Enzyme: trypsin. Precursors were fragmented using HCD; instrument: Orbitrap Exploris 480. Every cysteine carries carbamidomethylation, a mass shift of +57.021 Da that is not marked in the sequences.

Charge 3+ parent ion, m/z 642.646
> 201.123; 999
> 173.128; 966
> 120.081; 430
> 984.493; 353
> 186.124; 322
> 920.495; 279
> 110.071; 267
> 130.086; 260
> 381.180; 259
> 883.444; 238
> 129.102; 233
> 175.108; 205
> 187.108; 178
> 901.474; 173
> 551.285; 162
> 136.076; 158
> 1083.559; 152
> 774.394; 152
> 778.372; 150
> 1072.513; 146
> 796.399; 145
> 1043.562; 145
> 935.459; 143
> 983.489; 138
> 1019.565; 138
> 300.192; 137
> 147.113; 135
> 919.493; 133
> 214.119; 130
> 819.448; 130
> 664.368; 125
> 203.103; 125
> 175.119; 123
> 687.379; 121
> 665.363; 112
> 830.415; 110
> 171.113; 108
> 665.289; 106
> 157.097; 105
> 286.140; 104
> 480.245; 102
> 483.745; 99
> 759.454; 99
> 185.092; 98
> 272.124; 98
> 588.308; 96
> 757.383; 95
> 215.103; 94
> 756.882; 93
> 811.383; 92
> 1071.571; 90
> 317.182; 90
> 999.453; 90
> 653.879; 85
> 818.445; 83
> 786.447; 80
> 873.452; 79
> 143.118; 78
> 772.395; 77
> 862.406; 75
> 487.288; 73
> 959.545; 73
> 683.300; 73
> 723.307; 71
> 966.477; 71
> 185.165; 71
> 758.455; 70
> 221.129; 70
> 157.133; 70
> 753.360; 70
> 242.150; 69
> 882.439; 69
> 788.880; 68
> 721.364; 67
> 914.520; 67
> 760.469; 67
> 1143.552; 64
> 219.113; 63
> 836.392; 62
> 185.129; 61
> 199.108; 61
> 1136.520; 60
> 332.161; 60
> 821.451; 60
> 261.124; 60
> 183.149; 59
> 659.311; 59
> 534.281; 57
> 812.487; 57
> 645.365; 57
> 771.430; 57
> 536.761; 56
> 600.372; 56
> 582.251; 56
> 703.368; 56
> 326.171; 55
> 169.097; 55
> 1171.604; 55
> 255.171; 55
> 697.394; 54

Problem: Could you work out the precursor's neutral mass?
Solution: In daltons, 1924.916, from (m/z − 1.00728) × 3.

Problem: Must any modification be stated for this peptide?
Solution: Yes, it has oxidation on M16.

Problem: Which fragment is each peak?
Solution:
* 110.071 = H immonium
* 120.081 = F immonium
* 136.076 = Y immonium
* 175.108 = a2
* 175.119 = y1
* 185.092 = b2-18
* 203.103 = b2
* 332.161 = b3-18
* 536.761 = b10-18^2
* 659.311 = y6-64
* 721.364 = y13-64^2
* 723.307 = y6
* 753.360 = y13^2
* 756.882 = y14-64^2
* 757.383 = y14-64^2 M+1
* 772.395 = b8-18
* 788.880 = y14^2
* 830.415 = y15-64^2
* 836.392 = y7
* 862.406 = y15^2
* 935.459 = y8-64
* 999.453 = y8
* 1072.513 = b10-18
* 1136.520 = y9
* 1143.552 = y10-64

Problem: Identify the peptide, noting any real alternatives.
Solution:
  TTFAANLAHYLSEQGM(ox)R (prob. 99%)
Likely co-fragmented peptide: SLVTSMLAVSM(ox)K (2+, m/z 641.84): y1 147.113, b2 201.123, b3 300.192, y3 381.180, y4 480.245, y5 551.285, y6 664.368, y8 882.439, y9 983.489